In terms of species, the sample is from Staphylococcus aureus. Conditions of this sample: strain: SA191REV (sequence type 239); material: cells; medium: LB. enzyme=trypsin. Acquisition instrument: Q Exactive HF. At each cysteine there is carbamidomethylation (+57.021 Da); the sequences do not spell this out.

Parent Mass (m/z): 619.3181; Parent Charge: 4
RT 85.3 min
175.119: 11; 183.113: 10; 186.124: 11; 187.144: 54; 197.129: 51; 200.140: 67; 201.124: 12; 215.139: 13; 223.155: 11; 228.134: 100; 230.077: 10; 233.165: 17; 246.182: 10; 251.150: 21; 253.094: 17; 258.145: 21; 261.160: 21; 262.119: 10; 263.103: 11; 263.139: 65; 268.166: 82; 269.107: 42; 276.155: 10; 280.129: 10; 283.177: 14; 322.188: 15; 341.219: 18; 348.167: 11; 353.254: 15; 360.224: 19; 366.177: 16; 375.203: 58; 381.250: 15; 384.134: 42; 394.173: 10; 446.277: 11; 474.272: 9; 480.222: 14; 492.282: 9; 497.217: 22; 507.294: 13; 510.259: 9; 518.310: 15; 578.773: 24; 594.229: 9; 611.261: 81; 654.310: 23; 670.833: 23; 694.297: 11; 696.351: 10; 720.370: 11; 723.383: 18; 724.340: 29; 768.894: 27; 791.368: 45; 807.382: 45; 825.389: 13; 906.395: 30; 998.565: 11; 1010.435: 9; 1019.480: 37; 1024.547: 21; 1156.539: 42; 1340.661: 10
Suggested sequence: MHDLNITIPVAIHLDHGSSFEK
How sure: 99%
Bond coverage: 16 of 21
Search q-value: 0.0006
Organism: Staphylococcus aureus
Precursor neutral mass: 2473.243 Da
Peptide ends: one end was not made by the enzyme
Residues the ladder does not order: M1-H2, A11-I12, G17-S18, S19-F20, E21-K22
Assigned peaks:
175.119: 11 ?; 183.113: 10 ?; 186.124: 11 ?; 187.144: 54 ?; 197.129: 51 ?; 200.140: 67 ?; 201.124: 12 ?; 215.139: 13 ?; 223.155: 11 ?; 228.134: 100 ?; 230.077: 10 ?; 233.165: 17 ?; 246.182: 10 ?; 251.150: 21 ?; 253.094: 17 ?; 258.145: 21 y2-H2O; 261.160: 21 ?; 262.119: 10 ?; 263.103: 11 ?; 263.139: 65 ?; 268.166: 82 internal-PVA; 269.107: 42 b2; 276.155: 10 y2; 280.129: 10 ?; 283.177: 14 ?; 322.188: 15 internal-AIH; 341.219: 18 internal-LNI; 348.167: 11 ?; 353.254: 15 ?; 360.224: 19 ?; 366.177: 16 internal-HDL; 375.203: 58 ?; 381.250: 15 internal-IPVA; 384.134: 42 b3; 394.173: 10 ?; 446.277: 11 ?; 474.272: 9 ?; 480.222: 14 internal-HDLN; 492.282: 9 ?; 497.217: 22 b4; 507.294: 13 ?; 510.259: 9 y4; 518.310: 15 internal-PVAIH; 578.773: 24 y10^2; 594.229: 9 b5-NH3; 611.261: 81 b5; 654.310: 23 y6; 670.833: 23 y12^2; 694.297: 11 ?; 696.351: 10 a6; 720.370: 11 y13^2; 723.383: 18 ?; 724.340: 29 b6; 768.894: 27 y14^2; 791.368: 45 y7; 807.382: 45 b7-H2O; 825.389: 13 b7; 906.395: 30 y8; 998.565: 11 ?; 1010.435: 9 ?; 1019.480: 37 y9; 1024.547: 21 ?; 1156.539: 42 y10; 1340.661: 10 y12